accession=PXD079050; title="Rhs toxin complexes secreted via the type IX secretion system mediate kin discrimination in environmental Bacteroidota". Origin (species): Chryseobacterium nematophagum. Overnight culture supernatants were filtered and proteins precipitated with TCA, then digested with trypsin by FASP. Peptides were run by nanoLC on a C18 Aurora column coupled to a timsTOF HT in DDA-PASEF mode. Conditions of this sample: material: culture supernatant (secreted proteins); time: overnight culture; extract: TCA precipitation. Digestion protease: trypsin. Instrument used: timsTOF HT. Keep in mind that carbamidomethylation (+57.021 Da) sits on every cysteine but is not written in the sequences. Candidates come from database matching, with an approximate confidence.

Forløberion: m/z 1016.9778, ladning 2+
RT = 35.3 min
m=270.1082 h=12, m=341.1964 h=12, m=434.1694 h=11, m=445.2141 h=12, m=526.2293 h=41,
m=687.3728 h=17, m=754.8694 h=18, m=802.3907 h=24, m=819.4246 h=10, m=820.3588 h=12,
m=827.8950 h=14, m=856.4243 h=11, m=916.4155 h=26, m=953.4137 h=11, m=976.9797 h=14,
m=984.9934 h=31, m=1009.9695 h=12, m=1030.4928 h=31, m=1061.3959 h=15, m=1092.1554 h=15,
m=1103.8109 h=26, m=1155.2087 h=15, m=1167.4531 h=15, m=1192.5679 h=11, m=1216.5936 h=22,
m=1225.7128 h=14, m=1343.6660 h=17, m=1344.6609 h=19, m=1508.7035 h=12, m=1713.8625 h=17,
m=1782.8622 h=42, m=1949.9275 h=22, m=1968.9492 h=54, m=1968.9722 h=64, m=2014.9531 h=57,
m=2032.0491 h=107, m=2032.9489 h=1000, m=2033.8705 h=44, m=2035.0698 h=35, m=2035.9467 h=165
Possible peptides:
1) SYAGFYQSVIDDM(+15.99)KAHGK - 90%
Mods: oxidation on M13 | Formula: C90H133N23O29S | Calculated monoisotopic mass: 2031.9360 Da | Precursor mass error: +2.5 ppm | Share of listed intensity explained: 59% | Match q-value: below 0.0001 | Observed mass: 2031.941 Da | Residues the ladder does not order: S1-Y2, S8-V9, I10-D11, M13-A15, H16-K18
What each peak is:
ion	m/z
y_3	341.20
b_5	526.23
y_6	687.37
y_7	802.39
y_14²⁺	827.90
y_15²⁺	856.42
y_9	1030.49
y_11	1216.59
y_12	1344.66
y_16	1782.86
precursor	2032.95